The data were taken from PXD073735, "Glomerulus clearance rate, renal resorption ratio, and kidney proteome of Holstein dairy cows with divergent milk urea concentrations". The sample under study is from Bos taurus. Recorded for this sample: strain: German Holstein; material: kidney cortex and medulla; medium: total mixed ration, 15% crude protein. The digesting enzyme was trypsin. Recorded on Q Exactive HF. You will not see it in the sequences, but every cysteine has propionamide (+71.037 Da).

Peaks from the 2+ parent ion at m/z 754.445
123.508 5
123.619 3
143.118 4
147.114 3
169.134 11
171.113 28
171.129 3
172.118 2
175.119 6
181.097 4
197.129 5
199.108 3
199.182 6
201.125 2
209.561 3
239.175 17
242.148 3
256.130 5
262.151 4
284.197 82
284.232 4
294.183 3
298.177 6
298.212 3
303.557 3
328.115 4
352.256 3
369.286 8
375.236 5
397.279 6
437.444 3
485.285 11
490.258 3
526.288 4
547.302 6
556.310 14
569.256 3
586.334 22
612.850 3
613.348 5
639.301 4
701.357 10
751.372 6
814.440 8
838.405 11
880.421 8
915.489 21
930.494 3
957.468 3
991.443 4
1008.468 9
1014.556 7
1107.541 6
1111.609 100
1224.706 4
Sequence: VALLPVTLDTPVNR
ID confidence: almost certain
Chemical formula: C68H118N18O20 | Monoisotopic mass: 1506.8770 Da | Protein: Dihydropteridine reductase (QDPR, Q3T0Z7) | Taxon: Bos taurus | Neutral mass: 1506.875 Da
Peaks accounted for:
123.508 5 unassigned
123.619 3 unassigned
143.118 4 a2
147.114 3 unassigned
169.134 11 int. PV-CO
171.113 28 b2
171.129 3 unassigned
172.118 2 b2 13C
175.119 6 y1
181.097 4 int. TP-H2O
197.129 5 int. PV
199.108 3 int. TP
199.182 6 unassigned
201.125 2 int. VT
209.561 3 unassigned
239.175 17 unassigned
242.148 3 unassigned
256.130 5 unassigned
262.151 4 unassigned
284.197 82 b3
284.232 4 unassigned
294.183 3 unassigned
298.177 6 int. PVT
298.212 3 int. ALL
303.557 3 unassigned
328.115 4 unassigned
352.256 3 unassigned
369.286 8 a4
375.236 5 unassigned
397.279 6 b4
437.444 3 unassigned
485.285 11 y4
490.258 3 unassigned
526.288 4 int. PVTLD
547.302 6 y10-H2O++
556.310 14 y10++
569.256 3 unassigned
586.334 22 y5
612.850 3 y11++
613.348 5 unassigned
639.301 4 unassigned
701.357 10 y6
751.372 6 unassigned
814.440 8 y7
838.405 11 unassigned
880.421 8 unassigned
915.489 21 y8
930.494 3 unassigned
957.468 3 unassigned
991.443 4 unassigned
1008.468 9 unassigned
1014.556 7 y9
1107.541 6 unassigned
1111.609 100 y10
1224.706 4 unassigned